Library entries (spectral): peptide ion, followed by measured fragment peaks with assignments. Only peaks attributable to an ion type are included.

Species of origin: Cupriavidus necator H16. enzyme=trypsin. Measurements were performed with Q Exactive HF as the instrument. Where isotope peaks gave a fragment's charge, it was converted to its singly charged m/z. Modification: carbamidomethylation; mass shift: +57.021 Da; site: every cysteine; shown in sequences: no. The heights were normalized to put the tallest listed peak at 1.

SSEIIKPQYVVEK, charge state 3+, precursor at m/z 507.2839
#1 102.06, 0.41 <E immonium>
#2 129.10, 1.00 <y1-H2O>
#3 130.09, 0.13 <y1-NH3>
#4 136.08, 0.07 <Y immonium>
#5 147.08, 0.32 <a2>
#6 147.11, 0.17 <y1>
#7 157.06, 0.10 <b2-H2O>
#8 175.07, 0.15 <b2>
#9 258.15, 0.07 <y2-H2O>
#10 276.16, 0.04 <y2>
#11 286.10, 0.10 <b3-H2O>
#12 304.11, 0.05 <b3>
#13 389.18, 0.06 <internal-PQY>
#14 488.25, 0.06 <internal-PQYV>
#15 862.46, 0.21 <y7>
#16 990.56, 0.07 <y8>
Probability correct: 0.99

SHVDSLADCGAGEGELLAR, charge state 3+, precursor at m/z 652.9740
#1 102.06, 0.21 <E immonium>
#2 110.07, 0.34 <H immonium>
#3 129.07, 0.13 <internal-GA>
#4 133.04, 0.32 <C(cam) immonium>
#5 158.09, 0.10 <y1-NH3>
#6 159.08, 0.19 <internal-AD-CO>
#7 175.12, 0.36 <y1>
#8 186.09, 0.87 <internal-GAG>
#9 187.07, 0.46 <internal-AD>
#10 225.10, 0.49 <b2>
#11 246.16, 0.28 <y2>
#12 324.17, 0.17 <b3>
#13 359.24, 0.17 <y3>
#14 439.19, 0.13 <b4>
#15 472.32, 0.32 <y4>
#16 526.23, 0.15 <b5>
#17 621.30, 0.18 <b6-H2O>
#18 639.31, 0.19 <b6>
#19 658.39, 0.72 <y6>
#20 710.34, 0.24 <b7>
#21 787.43, 0.16 <y7>
#22 825.38, 0.18 <b8>
#23 844.45, 1.00 <y8>
#24 915.49, 0.23 <y9>
#25 972.51, 0.24 <y10>
#26 1042.42, 0.09 <b10>
Probability correct: 0.99

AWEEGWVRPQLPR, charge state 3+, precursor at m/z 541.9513
#1 102.06, 0.28 <E immonium>
#2 112.09, 0.11 <R-NH3 immonium>
#3 159.09, 0.72 <W immonium>
#4 175.12, 0.46 <y1>
#5 230.13, 1.00 <a2>
#6 255.15, 0.36 <y2-NH3>
#7 258.12, 0.66 <b2>
#8 272.17, 0.28 <y2>
#9 385.26, 0.14 <y3>
#10 610.37, 0.42 <y5>
#11 1237.67, 0.23 <y10>
#12 1366.71, 0.52 <y11>
Probability correct: 0.98

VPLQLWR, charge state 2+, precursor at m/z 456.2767
#1 101.07, 0.14 <Q immonium>
#2 158.09, 0.08 <y1-NH3>
#3 159.09, 0.07 <W immonium>
#4 169.13, 0.28 <a2>
#5 175.12, 0.40 <y1>
#6 183.15, 1.00 <internal-PL-CO>
#7 197.13, 0.25 <b2>
#8 211.14, 0.31 <internal-PL>
#9 214.16, 0.04 <internal-LQ-CO>
#10 242.15, 0.17 <internal-LQ>
#11 339.20, 0.14 <internal-PLQ>
#12 344.17, 0.09 <y2-NH3>
#13 361.20, 0.15 <y2>
#14 452.29, 0.04 <internal-PLQL>
#15 474.28, 0.25 <y3>
#16 584.33, 0.05 <y4-H2O>
#17 585.32, 0.09 <y4-NH3>
#18 602.34, 0.80 <y4>
#19 715.43, 0.72 <y5>
#20 812.48, 0.50 <y6>
Probability correct: 0.99

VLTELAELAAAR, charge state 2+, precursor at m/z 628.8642
#1 175.12, 0.24 <y1>
#2 185.16, 1.00 <a2>
#3 197.13, 0.12 <internal-LT-H2O>
#4 203.10, 0.26 <internal-TE-CO>
#5 213.16, 0.46 <b2>
#6 215.14, 0.14 <internal-LT>
#7 231.10, 0.39 <internal-TE>
#8 246.16, 0.15 <y2>
#9 296.20, 0.09 <b3-H2O>
#10 314.17, 0.10 <internal-ELA>
#11 326.17, 0.13 <internal-LTE-H2O>
#12 344.18, 0.19 <internal-LTE>
#13 388.23, 0.18 <y4>
#14 501.32, 0.22 <y5>
#15 701.40, 0.52 <y7>
#16 814.48, 0.37 <y8>
#17 943.52, 0.26 <y9>
#18 1044.57, 0.58 <y10>
Probability correct: 0.99